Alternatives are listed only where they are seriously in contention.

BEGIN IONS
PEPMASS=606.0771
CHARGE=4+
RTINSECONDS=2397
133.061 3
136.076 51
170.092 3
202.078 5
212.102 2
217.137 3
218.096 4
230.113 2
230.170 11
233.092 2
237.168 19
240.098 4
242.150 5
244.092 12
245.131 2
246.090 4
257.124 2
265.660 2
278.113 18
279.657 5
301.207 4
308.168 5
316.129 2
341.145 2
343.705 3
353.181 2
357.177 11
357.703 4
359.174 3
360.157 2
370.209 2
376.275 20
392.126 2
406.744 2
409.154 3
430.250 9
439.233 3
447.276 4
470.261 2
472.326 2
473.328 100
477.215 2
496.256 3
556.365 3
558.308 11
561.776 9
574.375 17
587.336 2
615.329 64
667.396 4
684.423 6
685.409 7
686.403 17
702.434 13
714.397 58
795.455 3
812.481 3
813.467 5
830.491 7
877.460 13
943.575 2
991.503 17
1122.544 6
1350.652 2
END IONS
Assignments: 136.08 = imm. Y; 212.10 = int(QT-H2O); 217.14 = int(ML-CO); 218.10 = int(NM-CO); 230.11 = int(QT); 230.17 = whole tag; 237.17 = y2++; 242.15 = int(QL); 244.09 = int(DQ); 245.13 = int(ML); 246.09 = int(NM); 257.12 = int(QQ); 278.11 = int(YN); 301.21 = b1; 357.18 = int(LDQ); 359.17 = int(NML); 360.16 = int(MLD); 370.21 = int(QLQ); 376.28 = y1; 406.74 = y5-H2O++; 409.15 = int(YNM); 430.25 = b2; 470.26 = int(LDQL); 473.33 = y2; 556.37 = y3-H2O; 558.31 = b3; 574.38 = y3; 587.34 = a4; 615.33 = b4; 684.42 = y4-H2O; 685.41 = y4-NH3; 686.40 = a5; 702.43 = y4; 714.40 = b5; 812.48 = y5-H2O; 813.47 = y5-NH3; 830.49 = y5; 877.46 = b6; 943.58 = y6; 991.50 = b7; 1122.54 = b8; 1350.65 = b10
Proposed peptide: [TMT6plex]-AEQGVYNMLDQLQQTPK[TMT6plex]
Probability: 0.99
PTMs: a TMT 6/10/11-plex tag on the N-terminus and a TMT 6/10/11-plex tag on K17
Elemental formula: C100[13C]8H175N25[15N]2O33S
Theoretical neutral mass: 2420.2775 Da
Mass error: +0.7 ppm
Explained intensity: 88%
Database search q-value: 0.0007
Order not shown by the fragments: L9-D10

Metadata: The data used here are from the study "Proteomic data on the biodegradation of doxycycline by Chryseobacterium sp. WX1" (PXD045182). The origin of the sample is Chryseobacterium sp. P567. A doxycycline-degrading bacterium, Chryseobacterium sp. WX1, was studied to understand the molecular basis of doxycycline degradation. Cells were grown in triplicate in degradation medium with or without doxycycline (50 mg/L) for 24 h, and proteomes were compared by TMT-labelled quantitative proteomics, with the pooled TMT sample fractionated into 14 runs. Sample details: strain: WX1; material: cells; time: 24 h; medium: doxycycline degradation medium. Proteins were subjected to digestion with trypsin. Acquisition details: instrument Orbitrap Exploris 480, fragmentation HCD.